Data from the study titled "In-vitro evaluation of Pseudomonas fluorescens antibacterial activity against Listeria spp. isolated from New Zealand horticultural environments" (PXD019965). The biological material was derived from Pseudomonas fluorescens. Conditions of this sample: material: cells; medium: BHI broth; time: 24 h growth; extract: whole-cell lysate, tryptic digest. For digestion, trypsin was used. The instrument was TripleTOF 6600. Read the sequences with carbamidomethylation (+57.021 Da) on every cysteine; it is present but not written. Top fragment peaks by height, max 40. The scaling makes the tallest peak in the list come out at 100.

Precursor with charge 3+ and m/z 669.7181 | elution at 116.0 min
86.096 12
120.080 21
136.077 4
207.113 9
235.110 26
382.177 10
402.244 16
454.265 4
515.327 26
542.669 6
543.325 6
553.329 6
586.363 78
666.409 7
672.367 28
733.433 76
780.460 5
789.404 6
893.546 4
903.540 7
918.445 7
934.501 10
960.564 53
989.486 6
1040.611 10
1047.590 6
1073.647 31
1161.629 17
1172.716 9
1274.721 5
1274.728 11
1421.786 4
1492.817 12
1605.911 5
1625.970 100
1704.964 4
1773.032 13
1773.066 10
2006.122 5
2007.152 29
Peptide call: AYFPIDKVLGGLFAIVQR [99%]
PTMs: none; Calculated monoisotopic mass: 2006.1353 Da; Mass error: -1.4 ppm; Bonds covered: 12 of 17; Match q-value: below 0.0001; Neutral mass: 2006.132 Da; Order not shown by the fragments: A1-Y2, P4-K7, Q17-R18
What each peak is: 86.096 is Imm-L/I, 120.080 is Imm-F, 136.077 is Imm-Y, 207.113 is a2, 235.110 is b2, 382.177 is b3, 402.244 is y3, 454.265 is internal PIDK, 515.327 is y4, 586.363 is y5, 733.433 is y6, 903.540 is y8, 934.501 is b8, 960.564 is y9, 1047.590 is b9, 1073.647 is y10, 1161.629 is b11, 1172.716 is y11, 1274.721 is b12, 1421.786 is b13, 1492.817 is b14, 1605.911 is b15, 1625.970 is y15, 1704.964 is b16, 1773.032 is y16, 2007.152 is prec